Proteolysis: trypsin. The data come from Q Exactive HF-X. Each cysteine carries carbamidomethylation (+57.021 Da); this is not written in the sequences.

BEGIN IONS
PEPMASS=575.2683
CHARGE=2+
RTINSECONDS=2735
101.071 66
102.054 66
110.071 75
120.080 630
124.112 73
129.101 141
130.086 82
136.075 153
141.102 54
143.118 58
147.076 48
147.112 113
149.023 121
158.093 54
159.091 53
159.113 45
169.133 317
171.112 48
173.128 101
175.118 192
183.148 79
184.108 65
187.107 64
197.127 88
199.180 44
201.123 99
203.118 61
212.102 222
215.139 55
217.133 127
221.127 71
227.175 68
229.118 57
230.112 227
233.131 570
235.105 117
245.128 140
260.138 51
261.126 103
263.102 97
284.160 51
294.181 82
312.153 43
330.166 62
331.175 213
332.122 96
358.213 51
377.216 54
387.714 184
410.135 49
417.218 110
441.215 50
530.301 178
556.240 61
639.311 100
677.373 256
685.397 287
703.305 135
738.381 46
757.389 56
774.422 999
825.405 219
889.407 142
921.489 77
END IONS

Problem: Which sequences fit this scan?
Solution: M[+15.9949]ISVFDM[+15.9949]FK, probability 0.99

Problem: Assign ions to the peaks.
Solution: {"imm(F)": 120.080, "y1-H2O": 129.101, "y1-NH3": 130.086, "y1": 147.112, "b2-CH4SO": 197.127, "a2": 233.131, "b2": 261.126, "b3-CH4SO": 284.160, "y2": 294.181, "y3-CH4SO": 377.216, "internal FDM[+15.9949]": 410.135, "y3": 441.215, "y4": 556.240, "y5-CH4SO": 639.311, "y5": 703.305, "y6-CH4SO": 738.381, "y7-CH4SO": 825.405, "y7": 889.407}

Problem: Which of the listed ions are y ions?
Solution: y1, y2, y3, y4, y5 and y7.

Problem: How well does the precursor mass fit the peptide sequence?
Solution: The theoretical m/z is 575.2696, which gives an error of -2.2 ppm.

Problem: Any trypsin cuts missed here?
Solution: None.

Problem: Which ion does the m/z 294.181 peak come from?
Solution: Ion: y2. m/z: 294.181. Corresponds to the last 2 residues (FK), charge 1+.